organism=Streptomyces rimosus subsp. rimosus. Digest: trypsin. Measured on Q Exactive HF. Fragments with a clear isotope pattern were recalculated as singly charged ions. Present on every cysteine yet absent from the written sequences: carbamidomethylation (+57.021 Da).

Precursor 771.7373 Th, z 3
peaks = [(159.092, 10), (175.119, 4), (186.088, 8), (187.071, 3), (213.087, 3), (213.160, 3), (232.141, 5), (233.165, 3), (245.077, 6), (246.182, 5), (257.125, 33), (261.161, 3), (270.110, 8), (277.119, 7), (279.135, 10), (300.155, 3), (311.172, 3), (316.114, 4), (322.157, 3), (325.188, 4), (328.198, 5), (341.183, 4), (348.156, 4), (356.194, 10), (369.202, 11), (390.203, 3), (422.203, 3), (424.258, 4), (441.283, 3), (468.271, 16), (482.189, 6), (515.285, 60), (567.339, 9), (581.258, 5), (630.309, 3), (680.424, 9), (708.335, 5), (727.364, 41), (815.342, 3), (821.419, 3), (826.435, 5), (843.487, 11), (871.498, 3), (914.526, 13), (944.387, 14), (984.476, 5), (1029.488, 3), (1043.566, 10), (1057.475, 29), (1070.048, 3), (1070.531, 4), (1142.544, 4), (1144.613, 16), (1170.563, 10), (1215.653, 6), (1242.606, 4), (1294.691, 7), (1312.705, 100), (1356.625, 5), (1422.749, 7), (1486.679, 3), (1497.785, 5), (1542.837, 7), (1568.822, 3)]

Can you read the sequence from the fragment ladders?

The uncharged mass of the precursor at m/z 771.7373 (3+) is 2312.190 Da.

y-ion ladder, read starting at the C-terminus, from H2O plus a proton (19.018):
y1 175.119: +156.101 = R
y2 232.141: +57.022 = G
y3 369.202: +137.061 = H
y4 468.271: +99.069 = V
y5 567.339: +99.068 = V
y6 680.424: +113.085 = L/I
y7 843.487: +163.063 = Y
y8 914.526: +71.039 = A
y9 1043.566: +129.040 = E
y10 1144.613: +101.047 = T
y11 1215.653: +71.040 = A
y12 1312.705: +97.052 = P
y14 1497.785: +185.080 = a gap (could be A + N, or G + Q, in either order)
y15 1568.822: +71.037 = A
Remainder from the last y ion to MH+: 744.38 = a stretch that the mass alone does not identify

Here is the b series, read from the N-terminus and starting from a proton (1.007):
b 257.125: +256.118 = a gap consistent with Q + Q
b 356.194: +99.069 = V

Given the precursor mass, the b ion at 356.194 and the y ion at 1568.822 break bonds that are 389.19 apart: a stretch that the mass alone does not identify

These singly charged ions give only part of the sequence: [256.118 Da]V[389.19 Da]A[185.080 Da]PATEAYLVVHGR. I and L are not distinguished.

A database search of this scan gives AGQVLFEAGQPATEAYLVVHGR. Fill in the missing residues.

The gap of 256.118 is AGQ, calculated 256.117.
The gap of 389.19 is LFE, calculated 389.195.
The gap of 185.080 is GQ, calculated 185.080.
Whole peptide: calculated 2312.191 Da, measured 2312.190.

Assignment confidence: high
Explained peaks: 175.119 is y1 | 186.088 is internal-GQ | 213.160 is internal-VL | 232.141 is y2 | 233.165 is internal-LF-CO | 257.125 is b3 | 261.161 is internal-LF | 277.119 is internal-FE | 328.198 is a4 | 348.156 is internal-FEA | 356.194 is b4 | 369.202 is y3 | 390.203 is internal-LFE | 468.271 is y4 | 567.339 is y5 | 680.424 is y6 | 843.487 is y7 | 914.526 is y8 | 984.476 is b10-NH3 | 1043.566 is y9 | 1070.048 is b21^2 | 1144.613 is y10 | 1215.653 is y11 | 1294.691 is y12-H2O | 1312.705 is y12 | 1422.749 is y13-H2O | 1497.785 is y14 | 1568.822 is y15